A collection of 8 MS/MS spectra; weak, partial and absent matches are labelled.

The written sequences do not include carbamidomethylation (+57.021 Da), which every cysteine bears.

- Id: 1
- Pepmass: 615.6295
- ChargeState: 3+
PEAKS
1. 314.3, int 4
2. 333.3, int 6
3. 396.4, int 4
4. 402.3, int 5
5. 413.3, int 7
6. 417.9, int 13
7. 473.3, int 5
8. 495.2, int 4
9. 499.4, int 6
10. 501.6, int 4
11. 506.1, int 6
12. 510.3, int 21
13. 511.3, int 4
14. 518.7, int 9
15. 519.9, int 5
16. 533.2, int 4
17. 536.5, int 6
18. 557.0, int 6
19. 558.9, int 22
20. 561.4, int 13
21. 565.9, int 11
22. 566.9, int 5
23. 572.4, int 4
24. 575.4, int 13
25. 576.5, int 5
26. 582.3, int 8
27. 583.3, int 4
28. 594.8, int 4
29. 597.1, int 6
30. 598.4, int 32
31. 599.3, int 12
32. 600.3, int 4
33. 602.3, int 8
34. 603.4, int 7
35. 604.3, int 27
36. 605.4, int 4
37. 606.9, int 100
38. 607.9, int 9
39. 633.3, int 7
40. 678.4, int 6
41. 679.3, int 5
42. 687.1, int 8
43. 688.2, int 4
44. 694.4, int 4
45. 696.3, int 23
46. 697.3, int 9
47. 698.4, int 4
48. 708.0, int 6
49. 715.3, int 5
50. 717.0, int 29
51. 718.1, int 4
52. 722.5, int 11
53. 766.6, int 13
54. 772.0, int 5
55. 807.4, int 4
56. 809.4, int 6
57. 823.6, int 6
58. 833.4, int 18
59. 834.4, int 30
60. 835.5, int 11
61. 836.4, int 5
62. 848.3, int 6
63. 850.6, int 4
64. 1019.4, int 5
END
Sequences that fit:
  DKYEASLNDLNSYNAK 85%
Modified residues: none
Peak annotations:
mz,ion
606.9,b5
696.3,y6
575.4,b10^2
607.9,b5 isotope
697.3,y6 isotope
518.7,b9^2
582.3,y5
809.4,y7
694.4,b6
807.4,b7
495.2,y4

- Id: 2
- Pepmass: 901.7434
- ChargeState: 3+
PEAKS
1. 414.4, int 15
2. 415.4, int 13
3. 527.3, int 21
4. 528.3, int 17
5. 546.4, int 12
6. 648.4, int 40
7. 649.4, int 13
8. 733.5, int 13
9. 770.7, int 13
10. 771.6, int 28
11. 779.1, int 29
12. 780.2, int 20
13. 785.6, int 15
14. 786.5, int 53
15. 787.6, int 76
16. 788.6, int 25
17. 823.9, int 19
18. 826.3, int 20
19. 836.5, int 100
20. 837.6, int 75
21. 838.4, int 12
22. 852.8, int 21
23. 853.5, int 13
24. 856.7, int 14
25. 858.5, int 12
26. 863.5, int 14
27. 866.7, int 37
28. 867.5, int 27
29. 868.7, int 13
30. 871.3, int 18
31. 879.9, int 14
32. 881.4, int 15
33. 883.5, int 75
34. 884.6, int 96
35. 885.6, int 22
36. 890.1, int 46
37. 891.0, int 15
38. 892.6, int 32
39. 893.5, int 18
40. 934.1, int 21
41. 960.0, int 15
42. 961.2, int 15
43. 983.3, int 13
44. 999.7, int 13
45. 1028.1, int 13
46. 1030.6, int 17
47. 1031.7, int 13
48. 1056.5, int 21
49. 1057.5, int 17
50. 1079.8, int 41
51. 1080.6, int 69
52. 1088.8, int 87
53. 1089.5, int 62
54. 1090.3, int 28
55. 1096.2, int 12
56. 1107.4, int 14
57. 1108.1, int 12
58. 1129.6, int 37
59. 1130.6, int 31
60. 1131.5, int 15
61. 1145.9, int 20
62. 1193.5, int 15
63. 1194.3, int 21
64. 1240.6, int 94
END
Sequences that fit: no confident match

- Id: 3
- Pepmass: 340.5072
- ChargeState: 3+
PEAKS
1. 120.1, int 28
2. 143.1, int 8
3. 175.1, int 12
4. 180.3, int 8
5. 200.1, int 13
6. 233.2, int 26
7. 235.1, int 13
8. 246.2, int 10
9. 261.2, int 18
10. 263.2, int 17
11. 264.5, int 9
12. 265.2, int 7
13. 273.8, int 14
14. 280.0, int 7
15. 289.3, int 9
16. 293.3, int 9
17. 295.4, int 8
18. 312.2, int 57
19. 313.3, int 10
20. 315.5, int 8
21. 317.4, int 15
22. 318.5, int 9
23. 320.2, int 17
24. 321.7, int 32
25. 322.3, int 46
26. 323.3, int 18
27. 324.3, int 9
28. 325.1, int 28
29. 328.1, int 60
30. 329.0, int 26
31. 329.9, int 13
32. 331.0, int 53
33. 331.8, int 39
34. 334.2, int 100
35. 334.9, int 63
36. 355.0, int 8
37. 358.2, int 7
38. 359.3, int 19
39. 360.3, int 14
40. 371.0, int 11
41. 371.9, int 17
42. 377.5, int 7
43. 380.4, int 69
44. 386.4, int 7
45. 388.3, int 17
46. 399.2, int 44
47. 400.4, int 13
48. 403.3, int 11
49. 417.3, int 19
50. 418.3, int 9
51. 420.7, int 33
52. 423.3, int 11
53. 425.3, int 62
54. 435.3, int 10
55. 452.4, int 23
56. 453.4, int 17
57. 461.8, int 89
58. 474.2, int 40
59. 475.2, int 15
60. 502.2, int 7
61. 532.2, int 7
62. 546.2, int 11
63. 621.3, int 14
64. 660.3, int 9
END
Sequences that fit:
  PYVNFSHR 90%
Modified residues: none
Peak annotations:
mz,ion
461.8,y7^2
380.4,y6^2
334.9,p-H2O^3
312.2,y2
331.0,y5^2
399.2,y3
474.2,b4
120.1,imm(F)
233.2,a2
261.2,b2
475.2,b4 isotope
273.8,y4^2
621.3,b5
400.4,y3 isotope
175.1,y1
546.2,y4
423.3,b7^2
660.3,y5
355.0,b6^2

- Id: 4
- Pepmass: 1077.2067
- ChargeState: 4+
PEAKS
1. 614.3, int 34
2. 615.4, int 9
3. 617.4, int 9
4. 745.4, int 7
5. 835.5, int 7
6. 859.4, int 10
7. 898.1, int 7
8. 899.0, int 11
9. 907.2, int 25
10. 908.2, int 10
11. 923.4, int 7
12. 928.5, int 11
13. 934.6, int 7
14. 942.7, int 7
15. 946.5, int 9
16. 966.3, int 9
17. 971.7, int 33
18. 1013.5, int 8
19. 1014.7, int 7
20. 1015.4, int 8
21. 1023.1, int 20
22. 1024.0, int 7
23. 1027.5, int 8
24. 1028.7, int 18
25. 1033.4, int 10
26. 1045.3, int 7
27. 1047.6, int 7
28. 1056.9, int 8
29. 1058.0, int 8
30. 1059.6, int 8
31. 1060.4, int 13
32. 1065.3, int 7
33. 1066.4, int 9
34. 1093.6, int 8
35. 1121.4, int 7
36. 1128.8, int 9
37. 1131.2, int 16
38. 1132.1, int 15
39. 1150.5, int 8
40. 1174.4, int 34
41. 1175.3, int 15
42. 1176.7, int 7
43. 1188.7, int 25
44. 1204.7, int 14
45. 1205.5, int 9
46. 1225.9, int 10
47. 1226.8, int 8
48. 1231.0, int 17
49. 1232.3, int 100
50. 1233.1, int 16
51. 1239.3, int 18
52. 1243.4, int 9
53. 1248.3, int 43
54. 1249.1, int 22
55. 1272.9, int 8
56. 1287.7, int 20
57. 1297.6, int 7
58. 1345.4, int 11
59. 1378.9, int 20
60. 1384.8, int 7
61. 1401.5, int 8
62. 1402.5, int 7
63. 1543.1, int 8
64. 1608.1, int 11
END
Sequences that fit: not identified

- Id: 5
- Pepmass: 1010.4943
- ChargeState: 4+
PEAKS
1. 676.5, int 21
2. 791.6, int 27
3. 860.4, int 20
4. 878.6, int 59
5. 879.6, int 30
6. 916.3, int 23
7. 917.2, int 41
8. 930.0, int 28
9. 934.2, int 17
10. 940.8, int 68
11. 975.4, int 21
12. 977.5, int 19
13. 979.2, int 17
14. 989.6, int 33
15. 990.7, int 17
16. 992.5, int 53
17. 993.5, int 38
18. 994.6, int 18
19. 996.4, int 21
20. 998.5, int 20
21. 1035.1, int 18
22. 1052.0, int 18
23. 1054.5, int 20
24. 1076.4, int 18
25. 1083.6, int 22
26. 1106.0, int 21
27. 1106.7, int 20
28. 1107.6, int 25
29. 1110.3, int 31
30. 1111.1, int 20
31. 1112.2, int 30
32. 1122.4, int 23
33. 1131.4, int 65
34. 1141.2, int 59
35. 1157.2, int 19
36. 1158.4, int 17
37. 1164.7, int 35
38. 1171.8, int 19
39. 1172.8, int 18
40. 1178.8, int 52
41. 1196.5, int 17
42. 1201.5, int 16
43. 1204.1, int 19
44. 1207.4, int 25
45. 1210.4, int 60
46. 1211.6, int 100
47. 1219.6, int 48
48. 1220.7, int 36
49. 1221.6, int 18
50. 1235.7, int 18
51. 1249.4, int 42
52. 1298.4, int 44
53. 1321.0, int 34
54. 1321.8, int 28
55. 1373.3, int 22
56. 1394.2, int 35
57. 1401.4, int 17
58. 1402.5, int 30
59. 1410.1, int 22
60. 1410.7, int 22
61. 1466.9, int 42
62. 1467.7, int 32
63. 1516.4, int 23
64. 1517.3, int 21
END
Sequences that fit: unidentified

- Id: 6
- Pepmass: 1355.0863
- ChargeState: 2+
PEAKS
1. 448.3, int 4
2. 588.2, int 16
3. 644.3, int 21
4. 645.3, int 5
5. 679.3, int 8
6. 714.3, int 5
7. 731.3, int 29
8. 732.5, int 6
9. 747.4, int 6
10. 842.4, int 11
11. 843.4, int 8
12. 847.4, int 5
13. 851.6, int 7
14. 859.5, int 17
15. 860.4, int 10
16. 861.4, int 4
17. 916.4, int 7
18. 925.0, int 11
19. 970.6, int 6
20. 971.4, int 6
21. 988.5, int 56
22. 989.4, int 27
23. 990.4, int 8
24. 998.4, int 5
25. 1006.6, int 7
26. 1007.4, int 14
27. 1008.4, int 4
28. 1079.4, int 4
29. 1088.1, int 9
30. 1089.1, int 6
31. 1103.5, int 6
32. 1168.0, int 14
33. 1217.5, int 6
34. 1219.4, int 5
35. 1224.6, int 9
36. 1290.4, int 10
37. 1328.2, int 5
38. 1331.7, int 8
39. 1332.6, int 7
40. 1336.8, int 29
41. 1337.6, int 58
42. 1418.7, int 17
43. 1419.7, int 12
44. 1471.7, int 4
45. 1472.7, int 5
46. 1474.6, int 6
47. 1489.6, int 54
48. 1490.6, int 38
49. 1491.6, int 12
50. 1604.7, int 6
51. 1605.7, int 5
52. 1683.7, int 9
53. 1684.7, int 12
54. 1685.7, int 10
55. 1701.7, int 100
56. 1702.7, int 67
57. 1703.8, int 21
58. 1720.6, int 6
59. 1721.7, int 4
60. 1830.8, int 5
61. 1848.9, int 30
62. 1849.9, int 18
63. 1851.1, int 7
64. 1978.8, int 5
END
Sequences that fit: unidentified

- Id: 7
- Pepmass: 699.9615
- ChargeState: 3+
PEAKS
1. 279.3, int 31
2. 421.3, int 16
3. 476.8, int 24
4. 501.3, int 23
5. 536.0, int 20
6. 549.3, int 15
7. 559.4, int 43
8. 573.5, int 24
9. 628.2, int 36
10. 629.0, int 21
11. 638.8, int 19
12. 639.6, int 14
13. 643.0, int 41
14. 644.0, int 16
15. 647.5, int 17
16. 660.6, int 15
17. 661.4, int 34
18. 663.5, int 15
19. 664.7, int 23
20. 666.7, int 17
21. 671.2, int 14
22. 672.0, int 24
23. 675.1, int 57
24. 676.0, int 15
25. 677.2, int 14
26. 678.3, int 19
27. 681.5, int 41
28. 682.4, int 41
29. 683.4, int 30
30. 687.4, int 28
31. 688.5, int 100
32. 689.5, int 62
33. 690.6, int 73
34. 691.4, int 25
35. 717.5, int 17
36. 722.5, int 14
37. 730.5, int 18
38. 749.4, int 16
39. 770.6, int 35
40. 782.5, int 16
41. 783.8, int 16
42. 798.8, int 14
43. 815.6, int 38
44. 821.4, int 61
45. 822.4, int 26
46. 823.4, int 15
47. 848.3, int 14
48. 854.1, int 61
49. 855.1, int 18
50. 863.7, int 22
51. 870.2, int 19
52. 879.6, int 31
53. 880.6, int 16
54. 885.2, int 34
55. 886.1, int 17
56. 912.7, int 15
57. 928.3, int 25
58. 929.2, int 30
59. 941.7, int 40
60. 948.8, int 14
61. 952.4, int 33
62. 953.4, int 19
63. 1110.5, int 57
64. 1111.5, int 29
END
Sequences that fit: no confident match

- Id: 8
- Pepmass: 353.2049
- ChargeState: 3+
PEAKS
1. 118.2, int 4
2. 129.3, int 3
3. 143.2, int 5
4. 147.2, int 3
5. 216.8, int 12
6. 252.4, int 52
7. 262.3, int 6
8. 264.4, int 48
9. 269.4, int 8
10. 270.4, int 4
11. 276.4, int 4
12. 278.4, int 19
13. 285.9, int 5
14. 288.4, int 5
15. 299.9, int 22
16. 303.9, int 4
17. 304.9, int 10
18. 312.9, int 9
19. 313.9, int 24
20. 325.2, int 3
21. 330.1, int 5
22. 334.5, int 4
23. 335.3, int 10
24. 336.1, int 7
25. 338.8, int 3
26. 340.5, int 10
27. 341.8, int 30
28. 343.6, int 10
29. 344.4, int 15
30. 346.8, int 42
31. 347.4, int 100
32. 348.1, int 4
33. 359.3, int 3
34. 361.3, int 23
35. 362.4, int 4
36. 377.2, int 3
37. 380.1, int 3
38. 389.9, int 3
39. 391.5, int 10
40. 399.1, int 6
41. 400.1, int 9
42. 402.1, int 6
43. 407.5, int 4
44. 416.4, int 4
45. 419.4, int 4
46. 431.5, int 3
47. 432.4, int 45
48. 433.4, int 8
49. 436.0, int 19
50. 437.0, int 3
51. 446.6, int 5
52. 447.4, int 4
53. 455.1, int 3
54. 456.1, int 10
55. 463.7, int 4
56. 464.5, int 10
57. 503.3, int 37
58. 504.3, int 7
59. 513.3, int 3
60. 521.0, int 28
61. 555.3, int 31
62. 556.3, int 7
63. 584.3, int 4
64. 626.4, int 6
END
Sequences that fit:
  LREGVAAVDK 90%
Modified residues: none
Peak annotations:
mz,ion
347.4,p-H2O^3
252.4,y5^2
432.4,y4
503.3,y5
555.3,b5
313.9,b6^2
361.3,y3
278.4,b5^2
216.8,y4^2
304.9,b6-H2O^2
456.1,b4 or b9^2
340.5,b7-H2O^2
433.4,y4 isotope
556.3,b5 isotope
504.3,y5 isotope
626.4,b6
262.3,y2
362.4,y3 isotope
147.2,y1

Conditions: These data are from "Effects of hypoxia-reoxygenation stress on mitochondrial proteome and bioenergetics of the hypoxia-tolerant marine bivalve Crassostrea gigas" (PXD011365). Organism: Magallana gigas. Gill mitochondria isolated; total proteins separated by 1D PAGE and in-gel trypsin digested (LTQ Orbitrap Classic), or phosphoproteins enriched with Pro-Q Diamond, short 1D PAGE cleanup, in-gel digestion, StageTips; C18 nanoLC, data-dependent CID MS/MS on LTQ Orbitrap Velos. Digestion of the proteins employed trypsin. MS2 resolution: low (0.5 m/z tolerance).